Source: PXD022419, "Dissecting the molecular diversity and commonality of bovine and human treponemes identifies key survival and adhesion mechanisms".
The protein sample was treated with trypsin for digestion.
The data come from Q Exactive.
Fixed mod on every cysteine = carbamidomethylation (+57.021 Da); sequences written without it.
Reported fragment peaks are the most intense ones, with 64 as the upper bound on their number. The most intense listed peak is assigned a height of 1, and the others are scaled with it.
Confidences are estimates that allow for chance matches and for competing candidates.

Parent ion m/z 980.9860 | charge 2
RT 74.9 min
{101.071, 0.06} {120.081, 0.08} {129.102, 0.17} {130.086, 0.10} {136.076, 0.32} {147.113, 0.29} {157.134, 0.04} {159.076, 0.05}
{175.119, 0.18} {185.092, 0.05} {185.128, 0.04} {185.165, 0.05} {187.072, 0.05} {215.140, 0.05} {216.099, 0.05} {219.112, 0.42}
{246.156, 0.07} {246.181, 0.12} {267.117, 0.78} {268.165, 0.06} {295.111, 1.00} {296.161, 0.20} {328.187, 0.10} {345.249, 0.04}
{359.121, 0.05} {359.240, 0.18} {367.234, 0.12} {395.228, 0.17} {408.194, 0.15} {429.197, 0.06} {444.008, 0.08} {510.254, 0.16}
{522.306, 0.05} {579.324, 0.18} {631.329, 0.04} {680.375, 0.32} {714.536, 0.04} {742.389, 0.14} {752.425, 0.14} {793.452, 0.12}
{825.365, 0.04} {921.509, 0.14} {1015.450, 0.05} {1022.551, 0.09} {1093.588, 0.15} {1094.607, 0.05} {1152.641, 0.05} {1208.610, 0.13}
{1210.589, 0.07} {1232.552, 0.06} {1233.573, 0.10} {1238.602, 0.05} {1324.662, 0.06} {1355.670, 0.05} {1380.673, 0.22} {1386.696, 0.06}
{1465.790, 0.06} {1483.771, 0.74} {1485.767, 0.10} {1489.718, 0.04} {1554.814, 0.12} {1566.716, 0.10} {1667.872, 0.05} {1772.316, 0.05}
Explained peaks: {"175.119": "y1 +R", "246.156": "y2 +A", "359.240": "y3 +L", "522.306": "y4 +Y", "579.324": "y5 +G", "680.375": "y6 +T", "793.452": "y7 +I", "921.509": "y8 +Q", "1022.551": "y9 +T", "1093.588": "y10 +A", "1208.610": "y11 +D", "1380.673": "y13 +GD", "1566.716": "y15 +DA", "296.161": "b3 +(pyro)-QAL", "395.228": "b4 +V", "510.254": "b5 +D", "268.165": "a3", "367.234": "a4", "328.187": "LVD internal", "359.121": "DAGD internal", "101.071": "Imm-Q", "136.076": "Imm-Y"}
Best candidate: (pyro)-QALVDAGDDATQITGYLAR
Confidence in the match: 0.99
Mods: cyclisation to pyroglutamate on the N-terminus
Molecular formula: C84H133N23O31
Share of listed intensity explained: 35%
Bonds covered: 15 of 18
Neutral mass: 1959.957 Da
Residues whose order the peaks leave open: Q1-L3, G7-D8